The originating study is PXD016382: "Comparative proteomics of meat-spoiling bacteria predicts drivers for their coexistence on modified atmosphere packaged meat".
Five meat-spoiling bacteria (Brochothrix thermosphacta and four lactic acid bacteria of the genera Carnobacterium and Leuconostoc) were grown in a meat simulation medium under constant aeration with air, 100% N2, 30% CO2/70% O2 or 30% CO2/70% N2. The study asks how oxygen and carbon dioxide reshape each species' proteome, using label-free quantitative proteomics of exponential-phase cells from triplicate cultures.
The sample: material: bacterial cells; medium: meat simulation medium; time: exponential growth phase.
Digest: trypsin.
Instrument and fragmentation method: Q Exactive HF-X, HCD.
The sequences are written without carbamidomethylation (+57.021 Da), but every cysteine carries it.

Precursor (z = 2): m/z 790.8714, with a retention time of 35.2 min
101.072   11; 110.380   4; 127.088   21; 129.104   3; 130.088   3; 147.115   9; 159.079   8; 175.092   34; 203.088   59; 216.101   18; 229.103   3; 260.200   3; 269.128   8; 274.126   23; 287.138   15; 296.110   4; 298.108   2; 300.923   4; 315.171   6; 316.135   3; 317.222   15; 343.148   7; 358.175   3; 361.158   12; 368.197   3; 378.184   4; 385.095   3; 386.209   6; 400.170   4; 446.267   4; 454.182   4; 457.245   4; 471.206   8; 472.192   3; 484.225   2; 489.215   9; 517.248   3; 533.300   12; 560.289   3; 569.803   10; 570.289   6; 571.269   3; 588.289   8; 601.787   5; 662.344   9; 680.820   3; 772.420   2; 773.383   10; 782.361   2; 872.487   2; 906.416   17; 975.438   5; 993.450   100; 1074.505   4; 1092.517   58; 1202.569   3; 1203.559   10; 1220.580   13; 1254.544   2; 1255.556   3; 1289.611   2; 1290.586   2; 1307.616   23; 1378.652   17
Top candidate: AMASQVSDEESEGLK
Confidence in the match: high
Other candidates: none in contention
Mods: none | Chemical formula: C63H105N17O28S | Bonds covered: 12 of 14 | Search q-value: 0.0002 | Species: Carnobacterium maltaromaticum | Order not fixed by the main ion series: A1-M2, D8-E9
Ion assignments: 101.072: imm Q | 129.104: y(1)-H2O | 130.088: y(1)-NH3 | 147.115: y(1) | 159.079: int. AS | 175.092: a(2) | 203.088: b(2) | 216.101: int. SQ | 260.200: y(2) | 269.128: int. ASQ-H2O | 274.126: b(3) | 287.138: int. ASQ | 315.171: int. SQV | 317.222: y(3) | 343.148: b(4)-H2O | 361.158: b(4) | 386.209: int. ASQV | 446.267: y(4) | 471.206: b(5)-H2O | 472.192: b(5)-NH3 | 489.215: b(5) | 533.300: y(5) | 560.289: a(6) | 588.289: b(6) | 601.787: y(11)-H2O++ | 662.344: y(6) | 680.820: y(13)-H2O++ | 773.383: y(7)-H2O | 782.361: precursor-NH3++ | 906.416: y(8) | 975.438: y(9)-H2O | 993.450: y(9) | 1074.505: y(10)-H2O | 1092.517: y(10) | 1202.569: y(11)-H2O | 1203.559: y(11)-NH3 | 1220.580: y(11) | 1289.611: y(12)-H2O | 1290.586: y(12)-NH3 | 1307.616: y(12) | 1378.652: y(13)